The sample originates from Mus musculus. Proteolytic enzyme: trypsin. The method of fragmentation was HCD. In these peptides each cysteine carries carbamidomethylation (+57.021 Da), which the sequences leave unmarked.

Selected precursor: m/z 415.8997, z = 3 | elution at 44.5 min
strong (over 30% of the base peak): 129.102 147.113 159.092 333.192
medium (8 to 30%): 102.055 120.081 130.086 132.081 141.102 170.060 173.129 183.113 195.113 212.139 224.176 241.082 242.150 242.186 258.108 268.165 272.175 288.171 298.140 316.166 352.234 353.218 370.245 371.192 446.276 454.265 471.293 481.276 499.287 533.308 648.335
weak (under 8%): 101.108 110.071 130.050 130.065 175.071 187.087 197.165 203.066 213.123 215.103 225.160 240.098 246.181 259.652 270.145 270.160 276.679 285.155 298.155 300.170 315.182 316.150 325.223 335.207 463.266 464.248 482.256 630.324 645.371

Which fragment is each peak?
- 147.113: y1 +K
- 333.192: y2 +W
- 446.276: y3 +L
- 533.308: y4 +S
- 648.335: y5 +D
- 242.186: b2 +KL
- 370.245: b3 +Q
- 499.287: b4 +E
- 129.102: y1-H2O
- 130.086: y1-NH3
- 315.182: y2-H2O
- 316.166: y2-NH3
- 630.324: y5-H2O
- 224.176: b2-H2O
- 225.160: b2-NH3
- 352.234: b3-H2O
- 353.218: b3-NH3
- 481.276: b4-H2O
- 482.256: b4-NH3
- 101.108: a1
- 471.293: a4
- 175.071: DS-CO internal
- 203.066: DS internal
- 215.103: VD internal
- 240.098: QE-H2O internal
- 242.150: LQ internal
- 258.108: QE internal
- 272.175: LW-CO internal
- 298.140: DSL-H2O internal
- 300.170: LW internal
- 316.150: DSL internal
- 371.192: LQE internal
- 102.055: immonium E
- 159.092: immonium W

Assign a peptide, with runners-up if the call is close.
KLQEVDSLWK (confident, 99%)

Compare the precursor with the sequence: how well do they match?
Calc. m/z 415.8994, error +0.6 ppm.

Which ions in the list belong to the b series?
b2, b3 and b4.

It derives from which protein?
Nucleolar protein 58 (Nop58, Q6DFW4), residues 21 to 30.